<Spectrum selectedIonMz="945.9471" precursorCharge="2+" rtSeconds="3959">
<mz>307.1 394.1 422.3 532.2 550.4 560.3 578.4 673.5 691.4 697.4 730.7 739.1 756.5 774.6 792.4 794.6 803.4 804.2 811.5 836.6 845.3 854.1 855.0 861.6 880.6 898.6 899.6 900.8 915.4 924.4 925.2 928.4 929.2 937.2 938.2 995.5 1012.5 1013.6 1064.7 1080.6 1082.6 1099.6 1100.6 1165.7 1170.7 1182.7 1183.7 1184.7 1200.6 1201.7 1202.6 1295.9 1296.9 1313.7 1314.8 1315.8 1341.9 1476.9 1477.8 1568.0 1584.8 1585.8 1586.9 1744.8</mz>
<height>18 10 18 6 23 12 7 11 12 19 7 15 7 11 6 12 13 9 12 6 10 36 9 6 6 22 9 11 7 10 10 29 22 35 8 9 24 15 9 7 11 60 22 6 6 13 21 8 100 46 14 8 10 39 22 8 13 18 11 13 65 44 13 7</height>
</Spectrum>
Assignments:
307.1: y2
422.3: y3
550.4: y4 or a5
560.3: b5-H2O
578.4: b5
673.5: b6-H2O
691.4: b6
697.4: y5
739.1: y12++
774.6: b7-H2O
792.4: b7
794.6: y13-H2O++ or y6-NH3
803.4: y13++
811.5: y6
854.1: y14++
861.6: b8-H2O
880.6: y7-H2O
898.6: y7
899.6: y7 13C
937.2: precursor-H2O++
995.5: y8-NH3
1012.5: y8
1013.6: y8 13C
1080.6: b10
1082.6: y9-NH3
1099.6: y9
1100.6: y9 13C
1183.7: y10-NH3
1184.7: y10-NH3 13C
1200.6: y10
1201.7: y10 13C
1313.7: y11
1314.8: y11 13C
1341.9: b12
1476.9: y12
1477.8: y12 13C
1584.8: b14
1585.8: b14 13C
1744.8: b15
Best match: ALTEYLTSNSNFKDC(+57.02)K [very strong]
PTMs: carbamidomethylation on C15 | Formula: C81H127N21O29S | Theoretical neutral mass: 1889.8829 Da | Mass error: -1.7 ppm | Intensity explained: 76% | Order not fixed by the main ion series: A1-L2

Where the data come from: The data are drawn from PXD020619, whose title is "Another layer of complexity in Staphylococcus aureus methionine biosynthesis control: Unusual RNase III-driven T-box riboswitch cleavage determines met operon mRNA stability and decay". The sample is from Staphylococcus aureus subsp. aureus str. Newman. Experimental condition: strain: Newman; material: cells; medium: chemically defined medium without methionine; treatment: methionine addition after methionine deprivation; dose: 10 mM methionine; time: 240 min after methionine addition; method: Orbitrap Elite, label-free. The proteins underwent trypsin digestion. Acquired with CID fragmentation. Fragment tolerance: 0.5 m/z.